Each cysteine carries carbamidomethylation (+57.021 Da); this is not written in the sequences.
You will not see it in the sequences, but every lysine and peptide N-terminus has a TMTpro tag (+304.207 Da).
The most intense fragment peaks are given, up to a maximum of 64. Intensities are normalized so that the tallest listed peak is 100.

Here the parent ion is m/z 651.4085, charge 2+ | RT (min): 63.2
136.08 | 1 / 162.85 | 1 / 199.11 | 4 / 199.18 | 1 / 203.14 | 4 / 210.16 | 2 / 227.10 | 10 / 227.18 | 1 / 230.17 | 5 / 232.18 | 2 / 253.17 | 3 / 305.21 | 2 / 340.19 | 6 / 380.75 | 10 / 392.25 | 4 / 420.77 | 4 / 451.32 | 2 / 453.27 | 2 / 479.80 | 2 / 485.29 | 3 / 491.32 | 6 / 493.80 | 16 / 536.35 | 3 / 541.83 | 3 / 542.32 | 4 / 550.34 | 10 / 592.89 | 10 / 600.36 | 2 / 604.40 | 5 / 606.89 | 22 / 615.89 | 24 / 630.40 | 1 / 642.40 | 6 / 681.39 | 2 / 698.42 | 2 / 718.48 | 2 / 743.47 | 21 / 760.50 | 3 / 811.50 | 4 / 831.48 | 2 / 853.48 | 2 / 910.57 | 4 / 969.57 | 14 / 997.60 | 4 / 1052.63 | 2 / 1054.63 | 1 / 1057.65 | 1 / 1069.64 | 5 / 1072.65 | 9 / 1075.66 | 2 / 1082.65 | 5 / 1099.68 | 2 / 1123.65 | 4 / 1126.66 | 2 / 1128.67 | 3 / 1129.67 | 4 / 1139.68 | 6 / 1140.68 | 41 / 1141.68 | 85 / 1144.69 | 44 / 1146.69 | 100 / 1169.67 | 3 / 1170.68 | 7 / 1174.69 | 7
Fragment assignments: y2 (203.14), y5 (542.32), y6 (698.42), y7 (811.50), y8 (910.57), b1 (392.25), b2 (491.32), b3 (604.40), b4 (760.50), b4^2+ (380.75), b6^2+ (493.80), b7 (1099.68), b7^2+ (550.34), b8^2+ (606.89), y6-NH3 (681.39), b4-NH3 (743.47), b5-NH3^2+ (420.77), b6-NH3 (969.57), b6-NH3^2+ (485.29), b7-NH3 (1082.65), b7-NH3^2+ (541.83), parent-H2O^2+ (642.40), internal PEL (340.19), internal PELL (453.27), cleaved tag (305.21)
What it could be:
#1 SVLRPELLA (near certain, 99%)
Mods: only the fixed ones
Precursor error: -1.1 ppm
Explained intensity: 28%
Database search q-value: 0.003
Organism: Mus musculus
Observed mass: 1300.802 Da
Termini: one end was not made by the enzyme
Order not fixed by the main ion series: P5-E6

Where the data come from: The material is from Mus musculus. Sample details: extract: streptavidin-enriched biotinylated proteins; fraction: fraction 7. The protease here was trypsin. The technique used to fragment the peptides was HCD.